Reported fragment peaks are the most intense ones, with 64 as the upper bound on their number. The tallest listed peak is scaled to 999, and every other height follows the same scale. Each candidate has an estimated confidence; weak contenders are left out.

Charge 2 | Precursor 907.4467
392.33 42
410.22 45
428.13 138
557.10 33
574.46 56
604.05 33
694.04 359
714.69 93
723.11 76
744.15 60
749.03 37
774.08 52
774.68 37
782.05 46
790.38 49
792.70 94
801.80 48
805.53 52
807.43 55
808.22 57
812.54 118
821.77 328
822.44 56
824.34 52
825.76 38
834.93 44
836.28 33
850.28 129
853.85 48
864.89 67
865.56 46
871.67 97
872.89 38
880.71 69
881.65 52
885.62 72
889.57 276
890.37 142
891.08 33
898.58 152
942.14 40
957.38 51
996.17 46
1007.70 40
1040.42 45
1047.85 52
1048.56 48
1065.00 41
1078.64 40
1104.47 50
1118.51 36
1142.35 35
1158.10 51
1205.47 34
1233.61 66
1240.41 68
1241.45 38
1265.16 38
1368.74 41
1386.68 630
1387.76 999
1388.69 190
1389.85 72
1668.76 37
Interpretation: DGPGTPGGQSWTVQWLK (secure, 99%)
Formula: C82H120N22O25; Monoisotopic mass: 1812.8795 Da; Precursor mass error: -0.4 ppm; Intensity explained: 35%; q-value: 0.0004; Protein: L-ascorbate peroxidase (KP509_13G046100, A0A8T2THA0); Location: 262-278; Protein's organism: Ceratopteris richardii; Observed mass: 1812.879 Da
Labelled peaks:
392.33 42 (?)
410.22 45 (b5-H2O)
428.13 138 (b5)
557.10 33 (?)
574.46 56 (y4)
604.05 33 (?)
694.04 359 (y12 2+)
714.69 93 (?)
723.11 76 (?)
744.15 60 (?)
749.03 37 (?)
774.08 52 (?)
774.68 37 (?)
782.05 46 (?)
790.38 49 (?)
792.70 94 (?)
801.80 48 (?)
805.53 52 (?)
807.43 55 (?)
808.22 57 (?)
812.54 118 (y15-H2O 2+)
821.77 328 (y15 2+)
822.44 56 (?)
824.34 52 (?)
825.76 38 (?)
834.93 44 (?)
836.28 33 (b10-H2O)
850.28 129 (y16 2+)
853.85 48 (?)
864.89 67 (?)
865.56 46 (?)
871.67 97 (?)
872.89 38 (?)
880.71 69 (?)
881.65 52 (?)
885.62 72 (?)
889.57 276 (?)
890.37 142 (?)
891.08 33 (?)
898.58 152 (p-H2O 2+)
942.14 40 (?)
957.38 51 (?)
996.17 46 (?)
1007.70 40 (?)
1040.42 45 (b11)
1047.85 52 (?)
1048.56 48 (?)
1065.00 41 (?)
1078.64 40 (?)
1104.47 50 (?)
1118.51 36 (?)
1142.35 35 (?)
1158.10 51 (?)
1205.47 34 (?)
1233.61 66 (?)
1240.41 68 (b13)
1241.45 38 (b13 isotope)
1265.16 38 (?)
1368.74 41 (?)
1386.68 630 (y12)
1387.76 999 (?)
1388.69 190 (?)
1389.85 72 (?)
1668.76 37 (?)

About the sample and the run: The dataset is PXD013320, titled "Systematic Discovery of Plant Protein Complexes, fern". The sample derives from Ceratopteris richardii. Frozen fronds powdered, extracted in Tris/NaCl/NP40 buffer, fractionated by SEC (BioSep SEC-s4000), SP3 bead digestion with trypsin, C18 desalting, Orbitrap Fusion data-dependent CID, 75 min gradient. Conditions of this sample: run type: fraction series; material: frond extract; extract: native extract, size exclusion chromatography. Proteins were digested with trypsin. The instrument was Orbitrap Fusion. Fragments were measured at unit resolution, so match them within 0.5 m/z.